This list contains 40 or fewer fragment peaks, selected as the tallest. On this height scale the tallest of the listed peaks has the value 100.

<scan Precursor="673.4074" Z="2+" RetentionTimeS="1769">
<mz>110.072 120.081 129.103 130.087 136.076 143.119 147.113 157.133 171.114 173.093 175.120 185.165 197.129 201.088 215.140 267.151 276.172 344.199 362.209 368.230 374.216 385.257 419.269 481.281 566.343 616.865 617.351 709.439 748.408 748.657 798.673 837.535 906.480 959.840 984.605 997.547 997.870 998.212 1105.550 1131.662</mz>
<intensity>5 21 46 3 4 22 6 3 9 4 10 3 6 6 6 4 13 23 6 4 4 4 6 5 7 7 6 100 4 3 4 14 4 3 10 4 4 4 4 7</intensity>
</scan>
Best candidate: LTFFKPAGVPLR (99%)
Calculated mass: 1344.7918 Da
Mass error: +6.3 ppm
Matched intensity: 61%
Bonds covered: 7 of 11
Precursor neutral mass: 1344.800 Da
Residues the ladder does not order: P6-V9, P10-L11
Identified fragments:
120.081: immonium F
175.120: y1
197.129: b2-H2O
215.140: b2
276.172: int(FK)
344.199: b3-H2O
362.209: b3
368.230: y3-NH3
385.257: y3
419.269: y8 2+
481.281: b9 2+
566.343: y10 2+
616.865: y11 2+
709.439: y7
837.535: y8
984.605: y9
1131.662: y10

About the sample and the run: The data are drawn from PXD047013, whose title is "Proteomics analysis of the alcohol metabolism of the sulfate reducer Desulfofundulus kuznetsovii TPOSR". The sample analysed here came from Desulfofundulus sp. TPOSR. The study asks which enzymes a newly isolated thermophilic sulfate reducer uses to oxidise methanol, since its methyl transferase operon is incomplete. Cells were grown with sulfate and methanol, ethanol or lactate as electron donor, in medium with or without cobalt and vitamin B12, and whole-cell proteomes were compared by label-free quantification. Experimental condition: strain: TPOSR (DSM 110707); genome: GCF_011393055.1; material: cells; treatment: lactate (20 mM) as electron donor; time: mid-exponential phase. Digest: trypsin. The measurements used Orbitrap Exploris 480 as the mass spectrometer and HCD for fragmentation.